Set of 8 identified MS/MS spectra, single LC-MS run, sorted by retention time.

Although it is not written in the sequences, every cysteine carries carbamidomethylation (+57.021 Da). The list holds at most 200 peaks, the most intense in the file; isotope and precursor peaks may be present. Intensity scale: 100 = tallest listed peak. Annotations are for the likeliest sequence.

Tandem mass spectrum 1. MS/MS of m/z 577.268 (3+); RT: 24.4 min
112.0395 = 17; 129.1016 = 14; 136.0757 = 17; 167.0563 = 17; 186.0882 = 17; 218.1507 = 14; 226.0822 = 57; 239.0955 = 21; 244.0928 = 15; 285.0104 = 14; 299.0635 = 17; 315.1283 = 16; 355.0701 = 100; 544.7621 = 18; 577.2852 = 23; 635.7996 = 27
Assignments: {"218.1507": "y2", "544.7621": "y10^2+", "244.0928": "b2", "315.1283": "b3", "129.1016": "y1-H2O", "635.7996": "y12-NH3^2+", "226.0822": "b2-H2O", "186.0882": "int. NA", "136.0757": "imm. Y"}
Candidate: [Acetyl]-SNAQQAGEYHGQAQAK, probable, 90%

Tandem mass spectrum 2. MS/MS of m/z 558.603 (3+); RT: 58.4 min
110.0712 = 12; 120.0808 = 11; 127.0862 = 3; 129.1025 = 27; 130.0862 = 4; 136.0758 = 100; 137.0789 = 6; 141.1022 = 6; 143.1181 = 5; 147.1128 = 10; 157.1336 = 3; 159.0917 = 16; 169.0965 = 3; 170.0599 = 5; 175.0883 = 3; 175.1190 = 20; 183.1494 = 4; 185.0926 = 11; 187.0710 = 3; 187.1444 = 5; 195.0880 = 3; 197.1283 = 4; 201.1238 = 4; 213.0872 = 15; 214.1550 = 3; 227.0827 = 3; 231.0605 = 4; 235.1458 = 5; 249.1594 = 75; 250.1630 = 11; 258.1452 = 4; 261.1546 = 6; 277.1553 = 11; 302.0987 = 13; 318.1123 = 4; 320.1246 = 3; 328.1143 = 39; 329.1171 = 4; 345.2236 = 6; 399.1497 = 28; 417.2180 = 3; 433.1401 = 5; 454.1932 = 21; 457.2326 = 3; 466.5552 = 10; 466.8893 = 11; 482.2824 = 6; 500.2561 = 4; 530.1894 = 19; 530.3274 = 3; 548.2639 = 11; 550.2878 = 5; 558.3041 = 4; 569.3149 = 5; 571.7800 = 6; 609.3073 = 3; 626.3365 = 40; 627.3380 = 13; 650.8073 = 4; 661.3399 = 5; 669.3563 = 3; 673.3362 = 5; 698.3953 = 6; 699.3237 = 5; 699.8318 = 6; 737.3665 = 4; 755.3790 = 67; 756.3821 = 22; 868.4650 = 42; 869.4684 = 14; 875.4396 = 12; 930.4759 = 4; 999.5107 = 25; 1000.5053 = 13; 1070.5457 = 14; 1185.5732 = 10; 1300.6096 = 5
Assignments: {"175.1190": "y1", "345.2236": "y3", "482.2824": "y4", "569.3149": "y5", "626.3365": "y6", "755.3790": "y7", "868.4650": "y8", "999.5107": "y9", "500.2561": "y9^2+", "1070.5457": "y10", "1185.5732": "y11", "1300.6096": "y12", "650.8073": "y12^2+", "699.3237": "y13^2+", "466.5552": "y13^3+", "277.1553": "b2", "609.3073": "y6-NH3", "737.3665": "y7-H2O", "249.1594": "a2", "185.0926": "int. PD-CO", "187.0710": "int. DA", "195.0880": "int. HG", "213.0872": "int. PD", "231.0605": "int. DD", "302.0987": "int. DDA", "318.1123": "int. DAM", "328.1143": "int. PDD", "399.1497": "int. PDDA", "433.1401": "int. DDAM", "530.1894": "int. PDDAM", "110.0712": "imm. H", "136.0758": "imm. Y", "137.0789": "imm. Y M+1", "250.1630": "a2 M+1", "329.1171": "int. PDD M+1", "466.8893": "y13^3+ M+1", "627.3380": "y6 M+1", "699.8318": "y13^2+ M+1", "756.3821": "y7 M+1", "869.4684": "y8 M+1", "1000.5053": "y9 M+1"}
Candidate: YIPDDAMIEGSHGLR, secure, 99%

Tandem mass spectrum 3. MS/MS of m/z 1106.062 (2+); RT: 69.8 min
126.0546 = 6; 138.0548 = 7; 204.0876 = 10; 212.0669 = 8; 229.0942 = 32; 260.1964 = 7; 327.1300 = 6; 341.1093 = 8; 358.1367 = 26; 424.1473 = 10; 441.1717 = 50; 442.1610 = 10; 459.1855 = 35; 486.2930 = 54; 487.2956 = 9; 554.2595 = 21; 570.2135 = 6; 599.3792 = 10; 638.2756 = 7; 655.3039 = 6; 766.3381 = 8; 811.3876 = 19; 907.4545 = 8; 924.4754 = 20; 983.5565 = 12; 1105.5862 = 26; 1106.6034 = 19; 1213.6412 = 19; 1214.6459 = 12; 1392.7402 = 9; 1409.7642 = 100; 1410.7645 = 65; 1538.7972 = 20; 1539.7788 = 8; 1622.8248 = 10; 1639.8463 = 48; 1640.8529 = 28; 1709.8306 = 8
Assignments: {"260.1964": "y2", "486.2930": "y4", "599.3792": "y5", "983.5565": "y9", "1213.6412": "y11", "1409.7642": "y13", "1538.7972": "y14", "1639.8463": "y15", "229.0942": "b2", "358.1367": "b3", "459.1855": "b4", "1392.7402": "y13-NH3", "1622.8248": "y15-NH3", "212.0669": "b2-NH3", "341.1093": "b3-NH3", "441.1717": "b4-H2O", "442.1610": "b4-NH3", "554.2595": "b5-H2O", "655.3039": "b6-H2O", "487.2956": "y4 M+1", "1214.6459": "y11 M+1", "1410.7645": "y13 M+1", "1640.8529": "y15 M+1"}
Candidate: NNETITEPVTENGNVLPEIK, secure, 99%

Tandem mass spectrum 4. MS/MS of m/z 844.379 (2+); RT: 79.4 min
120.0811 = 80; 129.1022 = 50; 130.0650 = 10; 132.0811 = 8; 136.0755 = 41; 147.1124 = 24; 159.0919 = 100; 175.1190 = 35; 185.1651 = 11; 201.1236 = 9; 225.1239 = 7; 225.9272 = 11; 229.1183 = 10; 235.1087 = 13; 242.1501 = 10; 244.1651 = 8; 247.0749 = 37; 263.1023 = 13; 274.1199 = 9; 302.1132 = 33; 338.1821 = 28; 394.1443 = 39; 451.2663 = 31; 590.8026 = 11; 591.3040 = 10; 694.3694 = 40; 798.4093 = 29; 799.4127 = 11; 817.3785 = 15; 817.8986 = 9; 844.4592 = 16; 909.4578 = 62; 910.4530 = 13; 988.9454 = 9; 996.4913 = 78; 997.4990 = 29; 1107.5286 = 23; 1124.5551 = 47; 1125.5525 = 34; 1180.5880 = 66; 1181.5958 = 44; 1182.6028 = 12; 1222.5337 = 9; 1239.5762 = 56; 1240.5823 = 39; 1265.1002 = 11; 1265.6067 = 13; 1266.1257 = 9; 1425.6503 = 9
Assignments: {"175.1190": "y1", "338.1821": "y2", "451.2663": "y3", "694.3694": "y5", "909.4578": "y7", "996.4913": "y8", "1124.5551": "y9", "1239.5762": "y10", "1425.6503": "y11", "263.1023": "b2", "1107.5286": "y9-NH3", "235.1087": "a2", "274.1199": "int. DW-CO", "302.1132": "int. DW", "120.0811": "imm. F", "136.0755": "imm. Y", "159.0919": "imm. W", "910.4530": "y7 M+1", "997.4990": "y8 M+1", "1125.5525": "y9 M+1", "1240.5823": "y10 M+1"}
Candidate: FDWDQSSQGWIYR, secure, 99%

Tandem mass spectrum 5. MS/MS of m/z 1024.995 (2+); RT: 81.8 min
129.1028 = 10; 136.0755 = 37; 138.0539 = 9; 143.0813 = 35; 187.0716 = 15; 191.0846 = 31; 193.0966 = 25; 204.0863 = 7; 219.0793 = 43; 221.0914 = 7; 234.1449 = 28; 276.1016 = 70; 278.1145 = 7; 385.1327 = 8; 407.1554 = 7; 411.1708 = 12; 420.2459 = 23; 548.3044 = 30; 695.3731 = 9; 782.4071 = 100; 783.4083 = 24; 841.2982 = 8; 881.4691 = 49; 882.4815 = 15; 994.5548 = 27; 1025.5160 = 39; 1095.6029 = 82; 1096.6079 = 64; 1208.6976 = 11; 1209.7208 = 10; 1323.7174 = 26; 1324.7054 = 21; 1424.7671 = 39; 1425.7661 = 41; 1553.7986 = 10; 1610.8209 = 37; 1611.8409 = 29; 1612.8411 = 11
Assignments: {"234.1449": "y2", "420.2459": "y4", "548.3044": "y5", "695.3731": "y6", "782.4071": "y7", "881.4691": "y8", "994.5548": "y9", "1095.6029": "y10", "1208.6976": "y11", "1323.7174": "y12", "1424.7671": "y13", "1553.7986": "y14", "1610.8209": "y15", "219.0793": "b2", "276.1016": "b3", "841.2982": "b8", "129.1028": "y1-H2O", "191.0846": "a2", "187.0716": "int. GE", "193.0966": "int. GY-CO", "221.0914": "int. GY", "278.1145": "int. GYG", "407.1554": "int. GYGE", "136.0755": "imm. Y", "783.4083": "y7 M+1", "1096.6079": "y10 M+1", "1425.7661": "y13 M+1"}
Candidate: SMGYGETDITLVSFQSVSK, secure, 99%

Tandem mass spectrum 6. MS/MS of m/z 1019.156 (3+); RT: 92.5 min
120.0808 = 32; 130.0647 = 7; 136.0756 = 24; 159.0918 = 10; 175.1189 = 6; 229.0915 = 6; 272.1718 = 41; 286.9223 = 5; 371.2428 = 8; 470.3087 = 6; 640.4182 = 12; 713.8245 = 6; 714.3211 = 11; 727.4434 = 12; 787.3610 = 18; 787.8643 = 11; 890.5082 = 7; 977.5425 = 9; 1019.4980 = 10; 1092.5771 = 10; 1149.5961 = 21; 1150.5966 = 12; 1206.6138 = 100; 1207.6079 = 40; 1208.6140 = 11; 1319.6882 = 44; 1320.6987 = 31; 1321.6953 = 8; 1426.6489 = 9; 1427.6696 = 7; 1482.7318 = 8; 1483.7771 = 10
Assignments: {"175.1189": "y1", "272.1718": "y2", "371.2428": "y3", "470.3087": "y4", "640.4182": "y6", "727.4434": "y7", "890.5082": "y8", "977.5425": "y9", "1092.5771": "y10", "1149.5961": "y11", "1206.6138": "y12", "1319.6882": "y13", "1482.7318": "y14", "1426.6489": "b12", "713.8245": "b12^2+", "787.3610": "b13^2+", "229.0915": "int. NN", "120.0808": "imm. F", "136.0756": "imm. Y", "159.0918": "imm. W", "714.3211": "b12^2+ M+1", "787.8643": "b13^2+ M+1", "1150.5966": "y11 M+1", "1207.6079": "y12 M+1", "1208.6140": "y12 M+2", "1320.6987": "y13 M+1", "1321.6953": "y13 M+2"}
Candidate: WLVDHPEFSSNNFYLGGDSYSGIVVPR, secure, 99%

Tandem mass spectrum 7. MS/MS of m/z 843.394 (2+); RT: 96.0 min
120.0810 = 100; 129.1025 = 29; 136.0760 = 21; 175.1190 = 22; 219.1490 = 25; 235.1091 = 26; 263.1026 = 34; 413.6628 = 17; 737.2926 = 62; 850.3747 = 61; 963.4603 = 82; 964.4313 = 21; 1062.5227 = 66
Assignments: {"175.1190": "y1", "737.2926": "y6", "850.3747": "y7", "963.4603": "y8", "1062.5227": "y9", "263.1026": "b2", "235.1091": "a2", "120.0810": "imm. F"}
Candidate: DFFDVVIIGSECER, probable, 90%

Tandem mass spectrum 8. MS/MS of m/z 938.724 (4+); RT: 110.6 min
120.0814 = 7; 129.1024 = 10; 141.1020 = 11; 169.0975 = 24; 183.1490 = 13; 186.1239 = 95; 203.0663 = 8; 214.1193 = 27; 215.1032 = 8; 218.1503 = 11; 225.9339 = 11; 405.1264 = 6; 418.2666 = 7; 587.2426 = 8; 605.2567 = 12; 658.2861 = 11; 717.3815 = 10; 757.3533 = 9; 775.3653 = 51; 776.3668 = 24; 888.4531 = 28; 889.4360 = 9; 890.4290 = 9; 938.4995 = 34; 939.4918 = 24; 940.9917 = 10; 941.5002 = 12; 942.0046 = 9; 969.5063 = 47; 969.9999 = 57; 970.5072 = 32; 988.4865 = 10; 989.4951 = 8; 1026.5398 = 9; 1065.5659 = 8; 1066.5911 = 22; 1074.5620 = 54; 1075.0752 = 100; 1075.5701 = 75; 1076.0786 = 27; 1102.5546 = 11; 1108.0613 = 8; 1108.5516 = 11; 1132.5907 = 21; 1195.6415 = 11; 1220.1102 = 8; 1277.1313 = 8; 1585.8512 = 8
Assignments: {"218.1503": "y2", "418.2666": "y4", "1066.5911": "y9", "1195.6415": "y10", "940.9917": "y16^2+", "969.5063": "y17^2+", "1074.5620": "y19^2+", "214.1193": "b2", "988.4865": "b10", "129.1024": "y1-H2O", "1065.5659": "y19-H2O^2+", "186.1239": "a2", "141.1020": "int. PA-CO", "169.0975": "int. PA", "203.0663": "int. DS", "215.1032": "int. VD", "405.1264": "int. DSSD", "605.2567": "int. PAGTYD", "120.0814": "imm. F", "941.5002": "y16^2+ M+1", "942.0046": "y16^2+ M+2", "969.9999": "y17^2+ M+1", "970.5072": "y17^2+ M+2", "989.4951": "b10 M+1"}
Candidate: NVPAGTYDAVIVDSSDPIGPAQELFEKPFFESIAK, probable, 90%

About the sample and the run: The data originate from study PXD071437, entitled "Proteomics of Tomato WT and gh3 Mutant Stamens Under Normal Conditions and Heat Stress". The sample was prepared from Solanum lycopersicum. Stamens ground, lysed in SDT buffer, FASP tryptic digestion, nano-UPLC coupled to Q Exactive Plus orbitrap mass spectrometer. Sample details: strain: Micro-Tom; material: stamens from 10 mm floral buds. Digestion: trypsin.